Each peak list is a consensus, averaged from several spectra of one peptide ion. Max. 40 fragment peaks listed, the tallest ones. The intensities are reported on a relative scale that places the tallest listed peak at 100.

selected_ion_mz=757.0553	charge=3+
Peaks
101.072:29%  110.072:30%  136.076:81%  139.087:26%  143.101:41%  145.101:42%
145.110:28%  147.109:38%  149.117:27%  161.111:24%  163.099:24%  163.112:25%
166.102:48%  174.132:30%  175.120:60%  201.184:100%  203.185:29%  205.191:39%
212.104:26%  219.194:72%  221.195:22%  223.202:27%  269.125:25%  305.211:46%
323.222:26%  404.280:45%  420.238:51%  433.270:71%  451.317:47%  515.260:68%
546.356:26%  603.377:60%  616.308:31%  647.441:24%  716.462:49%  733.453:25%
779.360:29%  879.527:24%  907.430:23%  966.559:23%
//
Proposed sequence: [+304.2054]-QIGIYSPNGQQYTPQDR
Chance of being right: 0.99
Modified residues: an iTRAQ 8-plex tag on the N-terminus | Calculated mass: 2268.1442 Da | Protein: Pyruvate dehydrogenase E1 component (aceE, P0AFG8) | Protein positions: 535-551 | Protein's organism: Escherichia coli | Residues the ladder does not order: P7-Q10, Q11-Y12, P14-D16
Marked peaks:
| m/z | ion |
|---|---|
| 101.07 | imm. Q |
| 136.08 | imm. Y |
| 175.12 | y1 |
| 269.13 | int PNG |
| 305.21 | tag ion |
| 433.27 | b1 |
| 515.26 | y4 |
| 546.36 | b2 |
| 603.38 | b3 |
| 616.31 | y5 |
| 716.46 | b4 |
| 879.53 | b5 |
| 907.43 | y7 |
| 966.56 | b6 |

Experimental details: Taxon: Escherichia coli. The experiment used HCD for fragmentation.